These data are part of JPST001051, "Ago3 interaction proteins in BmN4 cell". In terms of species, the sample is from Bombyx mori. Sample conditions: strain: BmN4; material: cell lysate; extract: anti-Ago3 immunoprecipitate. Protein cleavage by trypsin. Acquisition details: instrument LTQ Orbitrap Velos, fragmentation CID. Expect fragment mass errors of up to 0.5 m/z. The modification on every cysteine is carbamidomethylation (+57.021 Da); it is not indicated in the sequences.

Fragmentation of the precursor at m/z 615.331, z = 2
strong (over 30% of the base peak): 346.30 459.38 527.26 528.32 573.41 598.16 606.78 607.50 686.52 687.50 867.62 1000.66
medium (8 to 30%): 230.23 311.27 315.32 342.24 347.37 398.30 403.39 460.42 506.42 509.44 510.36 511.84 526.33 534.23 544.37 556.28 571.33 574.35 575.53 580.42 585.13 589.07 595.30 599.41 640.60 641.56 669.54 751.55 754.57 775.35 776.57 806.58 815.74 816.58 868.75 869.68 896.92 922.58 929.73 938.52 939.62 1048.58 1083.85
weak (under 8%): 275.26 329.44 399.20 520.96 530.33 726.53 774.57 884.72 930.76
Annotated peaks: y2 (275.26) | y3 (346.30) | y4 (459.38) | y5 (573.41) | y6 (686.52) | y8 (929.73) | y9 (1000.66) | b2 (230.23) | b5 (544.37) | b8 (884.72) | b4-NH3 (398.30) | b5-H2O (526.33) | b5-NH3 (527.26) | b9-NH3 (938.52) | p-H2O^2 (606.78) | b4-NH3 13C (399.20) | y4 13C (460.42) | b5-NH3 13C (528.32) | y5 13C (574.35) | y6 13C (687.50) | y8 13C (930.76)
Top hit: QTANELNLAQK
Probability correct: 99%
Modified residues: none; Molecular formula: C51H88N16O19; Monoisotopic mass: 1228.6412 Da; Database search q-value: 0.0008; Source protein: Probable ATP-dependent RNA helicase spindle-E (A0A8R2C579); Position in protein: 1105-1115; Neutral mass: 1228.647 Da; Stretches of unproven order: Q1-T2, N4-E5, Q10-K11